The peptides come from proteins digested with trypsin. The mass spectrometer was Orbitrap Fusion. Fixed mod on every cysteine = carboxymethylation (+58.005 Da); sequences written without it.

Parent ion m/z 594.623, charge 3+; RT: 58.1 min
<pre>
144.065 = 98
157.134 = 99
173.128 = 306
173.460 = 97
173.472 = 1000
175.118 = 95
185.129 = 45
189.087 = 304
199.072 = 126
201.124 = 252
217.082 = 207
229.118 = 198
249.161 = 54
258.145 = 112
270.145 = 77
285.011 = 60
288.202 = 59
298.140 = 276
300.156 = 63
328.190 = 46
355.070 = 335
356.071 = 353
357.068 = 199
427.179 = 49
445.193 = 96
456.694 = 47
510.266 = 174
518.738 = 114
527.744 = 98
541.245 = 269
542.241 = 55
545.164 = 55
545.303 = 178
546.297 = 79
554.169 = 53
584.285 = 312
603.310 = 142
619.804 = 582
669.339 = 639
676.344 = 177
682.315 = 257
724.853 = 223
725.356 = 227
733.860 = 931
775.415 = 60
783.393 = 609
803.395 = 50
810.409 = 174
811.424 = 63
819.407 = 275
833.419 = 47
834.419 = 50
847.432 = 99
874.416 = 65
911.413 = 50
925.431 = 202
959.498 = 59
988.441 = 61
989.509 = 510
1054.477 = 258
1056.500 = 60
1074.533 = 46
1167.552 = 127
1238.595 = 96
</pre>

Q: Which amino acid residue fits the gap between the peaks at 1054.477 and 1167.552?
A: Subtraction gives 113.075, which matches the residue mass of leucine or isoleucine (L/I) (113.084).

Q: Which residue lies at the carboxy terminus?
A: Arginine (R).

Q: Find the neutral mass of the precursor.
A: The m/z less the proton mass (1.00728), all multiplied by 3, is 1780.847 Da.

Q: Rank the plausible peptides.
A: DTVEVALEDKGDSTFR (prob. 99%)

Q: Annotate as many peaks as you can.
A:
int(AL-CO) 157.134
int(TV-CO) 173.128
y1 175.118
int(AL) 185.129
a2 189.087
b2-H2O 199.072
int(TV) 201.124
b2 217.082
int(VE) 229.118
b3-H2O 298.140
int(EVA) 300.156
b4-H2O 427.179
b4 445.193
y4 510.266
y9-H2O 2+ 518.738
y9 2+ 527.744
y10 2+ 584.285
y11 2+ 619.804
y12 2+ 669.339
y6 682.315
y13-H2O 2+ 724.853
y13-H2O 2+ M+1 725.356
y13 2+ 733.860
y14 2+ 783.393
y7 810.409
y8 925.431
y9 1054.477
y10 1167.552
y11 1238.595

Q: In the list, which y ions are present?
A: y1, y4, y6, y7, y8, y9, y10, y11, y12, y13 and y14.

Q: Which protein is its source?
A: Filamin C (FLNC, A0A8D0QL10), residues 423 to 438 (shared; other genes: 10).

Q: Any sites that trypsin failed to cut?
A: Yes, 1: after K10.

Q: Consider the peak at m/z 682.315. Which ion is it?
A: m/z 682.315 corresponds to y6, i.e. the last 6 residues (GDSTFR), charge 1+.